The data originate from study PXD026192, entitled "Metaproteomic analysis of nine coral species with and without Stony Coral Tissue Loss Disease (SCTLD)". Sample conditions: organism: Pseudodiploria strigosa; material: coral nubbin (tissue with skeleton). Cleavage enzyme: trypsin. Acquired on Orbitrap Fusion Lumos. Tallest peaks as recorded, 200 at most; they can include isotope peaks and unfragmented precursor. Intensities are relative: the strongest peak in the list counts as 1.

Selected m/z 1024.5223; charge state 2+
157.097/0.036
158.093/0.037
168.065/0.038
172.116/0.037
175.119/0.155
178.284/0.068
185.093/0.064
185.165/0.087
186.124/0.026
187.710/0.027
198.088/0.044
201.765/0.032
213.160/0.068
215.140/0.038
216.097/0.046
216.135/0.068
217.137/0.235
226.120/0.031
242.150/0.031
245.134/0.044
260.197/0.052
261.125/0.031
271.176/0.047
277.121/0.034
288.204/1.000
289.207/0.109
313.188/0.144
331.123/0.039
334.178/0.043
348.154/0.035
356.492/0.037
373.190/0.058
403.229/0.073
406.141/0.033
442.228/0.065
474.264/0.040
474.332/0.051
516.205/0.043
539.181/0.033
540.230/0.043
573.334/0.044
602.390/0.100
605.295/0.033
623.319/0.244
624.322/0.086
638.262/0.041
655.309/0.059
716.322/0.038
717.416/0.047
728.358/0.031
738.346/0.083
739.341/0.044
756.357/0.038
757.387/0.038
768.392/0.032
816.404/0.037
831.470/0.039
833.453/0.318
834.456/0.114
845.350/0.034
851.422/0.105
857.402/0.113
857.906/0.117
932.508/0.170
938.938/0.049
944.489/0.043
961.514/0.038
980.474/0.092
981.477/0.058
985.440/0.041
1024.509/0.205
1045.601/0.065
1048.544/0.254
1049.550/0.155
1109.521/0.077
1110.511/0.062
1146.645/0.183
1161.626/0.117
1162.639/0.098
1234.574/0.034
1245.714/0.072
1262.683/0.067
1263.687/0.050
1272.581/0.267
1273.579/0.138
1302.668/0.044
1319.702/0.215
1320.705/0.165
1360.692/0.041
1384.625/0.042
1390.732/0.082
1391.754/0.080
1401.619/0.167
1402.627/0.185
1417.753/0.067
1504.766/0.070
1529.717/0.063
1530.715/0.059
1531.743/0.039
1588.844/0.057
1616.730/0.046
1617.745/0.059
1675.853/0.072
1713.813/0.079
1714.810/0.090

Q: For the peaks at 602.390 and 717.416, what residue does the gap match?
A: The step is 115.026; aspartate (D) has residue mass 115.027 and matches it.

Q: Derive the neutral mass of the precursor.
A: In daltons, 2047.030, from (m/z − 1.00728) × 2.

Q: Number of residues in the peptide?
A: 20 residues long.

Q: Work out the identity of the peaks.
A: y2 +LK 260.197; y4 +TI 474.332; y6 +GA 602.390; y7 +D 717.416; y8 +N 831.470; y9 +T 932.508; y10 +I 1045.601; y11 +T 1146.645; y12 +V 1245.714; y14 +GD 1417.753; y16 +GN 1588.844; y17 +S 1675.853; b2 +MI 245.134; b3 +Q 373.190; y15-H2O++ 757.387; b10-H2O 985.440; a2 217.137

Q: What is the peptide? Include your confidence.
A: MIQSGNGDVTITNDGATILK 0.99

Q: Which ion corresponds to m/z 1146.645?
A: The m/z 1146.645 peak is y11, meaning the last 11 residues (TITNDGATILK), charge 1+.

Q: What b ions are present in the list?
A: b2 and b3.